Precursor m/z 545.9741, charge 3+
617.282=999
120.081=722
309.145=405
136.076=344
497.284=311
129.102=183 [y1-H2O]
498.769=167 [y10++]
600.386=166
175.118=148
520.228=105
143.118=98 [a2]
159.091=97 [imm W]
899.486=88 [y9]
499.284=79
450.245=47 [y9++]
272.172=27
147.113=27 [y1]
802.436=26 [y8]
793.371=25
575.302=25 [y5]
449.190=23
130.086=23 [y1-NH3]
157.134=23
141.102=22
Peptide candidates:
1. LGWLVAPPGAVADLEK (prob. 0.90)
Modifications: none | Formula: C77H122N18O21 | Error: -1.7 ppm | Bond coverage: 5 of 15 | Source protein: Aminotransferase (PP_4692, Q88DX6) | Neutral mass: 1634.900 Da

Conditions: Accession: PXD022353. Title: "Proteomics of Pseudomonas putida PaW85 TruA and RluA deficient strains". The analysed material came from Pseudomonas putida KT2440. Recorded for this sample: strain: PaW85 (KT2440 isogenic); material: whole cells; genotype: rluA deletion; medium: M9 glucose + casamino acids; time: mid-log phase. Proteins were subjected to digestion with trypsin. MS instrument: LTQ Orbitrap XL.